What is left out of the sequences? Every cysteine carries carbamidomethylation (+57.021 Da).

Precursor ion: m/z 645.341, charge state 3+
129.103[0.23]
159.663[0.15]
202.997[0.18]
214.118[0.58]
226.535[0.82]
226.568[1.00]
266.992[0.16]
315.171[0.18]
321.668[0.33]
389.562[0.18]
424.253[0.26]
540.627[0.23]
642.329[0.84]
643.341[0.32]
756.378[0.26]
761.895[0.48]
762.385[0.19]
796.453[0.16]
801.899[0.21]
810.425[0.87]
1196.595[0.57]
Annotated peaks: 642.329: y6, 321.668: y6^2, 756.378: y7, 1196.595: y11, 761.895: y14^2, 810.425: y15^2, 214.118: b2, 424.253: internal PPTK
What it could be:
- VNTPPTKPELTNPANNAR | 90%
Theoretical neutral mass: 1933.0017 Da; Protein match: Fibronectin type III domain-containing protein (CBS1_08430, A0ABX5QT92); Protein positions: 319-336

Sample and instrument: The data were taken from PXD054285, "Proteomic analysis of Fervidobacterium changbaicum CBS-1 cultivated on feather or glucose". The sample analysed here came from Fervidobacterium changbaicum. Conditions of this sample: strain: CBS-1; genome: CP026721. Digestion was done with trypsin. The instrument used was Orbitrap Exploris 480.